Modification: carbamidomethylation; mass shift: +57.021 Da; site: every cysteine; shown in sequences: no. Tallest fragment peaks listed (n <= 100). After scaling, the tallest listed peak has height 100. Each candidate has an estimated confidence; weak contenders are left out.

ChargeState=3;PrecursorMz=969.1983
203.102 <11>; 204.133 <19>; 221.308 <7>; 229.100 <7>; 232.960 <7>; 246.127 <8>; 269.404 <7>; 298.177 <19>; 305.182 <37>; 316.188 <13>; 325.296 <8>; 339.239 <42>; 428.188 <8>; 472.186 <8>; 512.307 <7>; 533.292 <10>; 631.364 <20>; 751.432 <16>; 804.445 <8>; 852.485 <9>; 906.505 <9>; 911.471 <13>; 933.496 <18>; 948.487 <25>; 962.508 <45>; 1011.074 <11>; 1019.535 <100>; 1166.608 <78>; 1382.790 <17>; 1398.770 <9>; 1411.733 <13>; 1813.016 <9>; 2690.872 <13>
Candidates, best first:
#1 TTLTLTPLKPTDVLSSAFGGTTK[Acetyl]DITGK: 40%
Observed mass: 2904.573 Da
Annotation:
| m/z | ion |
|---|---|
| 203.102 | b2 |
| 204.133 | y2 |
| 298.177 | b3-H2O |
| 305.182 | y3 |
| 316.188 | b3 |
| 339.239 | int PLK |
| 512.307 | b5-H2O |
| 533.292 | y5 |
| 631.364 | b6 |
| 804.445 | y7 |
| 911.471 | y18-H2O 2+ |
| 962.508 | y9 |
| 1019.535 | y10 |
| 1166.608 | y11 |

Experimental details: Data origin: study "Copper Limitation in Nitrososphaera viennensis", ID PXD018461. Sample from Nitrososphaera viennensis EN76. The sample: strain: EN76; material: cells; treatment: copper limitation (TETA chelator); time: 13 days; extract: TRIzol protein extract. The protease used was trypsin. Instrument of acquisition: Q Exactive Plus. These are deconvoluted peaks, so an ion of higher charge, the precursor included, can appear at its 1+ m/z.